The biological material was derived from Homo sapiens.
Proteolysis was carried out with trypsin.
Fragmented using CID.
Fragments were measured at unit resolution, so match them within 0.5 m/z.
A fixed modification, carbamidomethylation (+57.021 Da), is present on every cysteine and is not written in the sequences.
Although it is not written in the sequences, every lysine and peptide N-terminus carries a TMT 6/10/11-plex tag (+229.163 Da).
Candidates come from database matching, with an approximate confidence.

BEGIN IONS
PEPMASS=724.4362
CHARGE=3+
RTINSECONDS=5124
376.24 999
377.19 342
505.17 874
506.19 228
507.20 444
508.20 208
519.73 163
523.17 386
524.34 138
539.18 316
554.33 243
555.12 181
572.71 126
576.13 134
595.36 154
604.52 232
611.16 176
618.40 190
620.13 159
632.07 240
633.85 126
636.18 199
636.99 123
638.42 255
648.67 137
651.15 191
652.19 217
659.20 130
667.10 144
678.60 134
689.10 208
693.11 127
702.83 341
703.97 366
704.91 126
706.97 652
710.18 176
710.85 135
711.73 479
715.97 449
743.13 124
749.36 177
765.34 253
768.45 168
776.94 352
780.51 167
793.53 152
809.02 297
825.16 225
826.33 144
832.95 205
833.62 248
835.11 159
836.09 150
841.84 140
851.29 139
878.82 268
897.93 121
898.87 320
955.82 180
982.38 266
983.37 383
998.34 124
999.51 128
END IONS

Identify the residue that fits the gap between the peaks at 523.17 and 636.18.
That is a gap of 113.01, so it matches leucine or isoleucine (L/I) (residue mass 113.08).

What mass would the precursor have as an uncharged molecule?
Multiplying (m/z − 1.00728) by 3 gives a neutral mass of 2170.287 Da.

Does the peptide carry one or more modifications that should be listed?
Yes. The peptide carries the following: oxidation on M14.

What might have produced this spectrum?
PLVIQAMPTLIELM(+15.99)K [98%]

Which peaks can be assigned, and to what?
- 376.24: y1 +K
- 523.17: y2 +M(+15.99)
- 636.18: y3 +L
- 765.34: y4 +E
- 595.36: y8(2+)
- 539.18: b3 +PLV
- 780.51: b5 +IQ
- 982.38: b7 +AM
- 703.97: b11(2+)
- 768.45: b12(2+) +E
- 825.16: b13(2+) +L
- 898.87: b14(2+) +M(+15.99)
- 505.17: y2-18
- 377.19: y1 iso1
- 506.19: y2-18 iso1
- 524.34: y2 iso1

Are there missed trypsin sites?
Zero missed sites.

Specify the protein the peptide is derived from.
Importin subunit beta-1 (KPNB1, Q14974), residues 404 to 418.

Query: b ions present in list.
b3, b5, b7, b11, b12, b13 and b14.